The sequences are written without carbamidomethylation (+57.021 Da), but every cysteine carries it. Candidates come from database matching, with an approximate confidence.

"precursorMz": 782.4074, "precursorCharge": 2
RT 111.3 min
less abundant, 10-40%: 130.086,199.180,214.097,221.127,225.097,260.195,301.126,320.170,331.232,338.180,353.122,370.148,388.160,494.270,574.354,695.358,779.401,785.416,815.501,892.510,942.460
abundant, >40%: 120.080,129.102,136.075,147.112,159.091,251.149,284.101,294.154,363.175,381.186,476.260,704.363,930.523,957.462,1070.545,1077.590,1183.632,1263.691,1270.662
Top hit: (+43.01)-LHSLLGDYYQAIK - almost certain, 99%
Modified residues: carbamylation on the N-terminus
Molecular formula: C72H110N18O21
Intensity explained: 60%
Protein: Eukaryotic translation initiation factor 3 subunit L (EIF3L, Q9Y262)
Location: 280-292
Protein's organism: Homo sapiens
What each peak is:
129.10 → a1
130.09 → y1-NH3
136.08 → immonium Y
147.11 → y1
225.10 → int(HS)
260.20 → y2
294.15 → b2
320.17 → int(HSL-H2O)
331.23 → y3
338.18 → int(HSL)
363.18 → b3-H2O
381.19 → b3
476.26 → b4-H2O
494.27 → b4
695.36 → y12-H2O 2+
704.36 → y12 2+
779.40 → b7
785.42 → y6
942.46 → b8
957.46 → y8
1070.55 → y9
1183.63 → y10
1270.66 → y11

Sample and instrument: This sample is of Homo sapiens origin. Proteolysis: trypsin. Ion dissociation was performed by HCD.